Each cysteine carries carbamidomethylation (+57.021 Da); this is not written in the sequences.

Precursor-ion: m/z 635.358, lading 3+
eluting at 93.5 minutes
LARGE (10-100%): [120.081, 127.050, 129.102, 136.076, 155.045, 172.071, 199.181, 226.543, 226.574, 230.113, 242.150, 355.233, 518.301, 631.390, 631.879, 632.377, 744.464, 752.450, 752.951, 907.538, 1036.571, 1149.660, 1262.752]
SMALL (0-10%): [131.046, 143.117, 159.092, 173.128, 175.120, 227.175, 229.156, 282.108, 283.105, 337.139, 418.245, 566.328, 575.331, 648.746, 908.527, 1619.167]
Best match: GNQTGALLIEYLLSQRK, 0.99
Theoretical neutral mass: 1903.0527 Da | Explained intensity: 60% | Backbone bonds with an ion: 9 of 16 | Protein: Phospho-sugar mutase (CBS1_03985, A0ABX5QRM6) | Residues: 323-339 | Species: Fervidobacterium changbaicum | Precursor neutral mass: 1903.052 Da | Cleavage: one end was not made by the enzyme
Explained peaks: y8 = 1036.571, y5 = 631.390, y7 = 907.538, immonium Y = 136.076, internal GAL = 242.150, y13^2 iso1 = 752.951, y9 = 1149.660, y4 = 518.301, b2 = 172.071, y6 = 744.464, y13^2 = 752.450, b2-NH3 = 155.045, internal QT = 230.113, y10 = 1262.752, y10^2 iso1 = 632.377, y10^2 = 631.879, y1-H2O = 129.102, internal GALL = 355.233, internal LL-CO = 199.181, y9^2 = 575.331, b3-NH3 = 283.105, y9-H2O^2 = 566.328, internal LL = 227.175

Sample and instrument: The sample under study is from Fervidobacterium changbaicum. Digestion of the proteins employed trypsin. For these measurements the instrument was Orbitrap Exploris 480.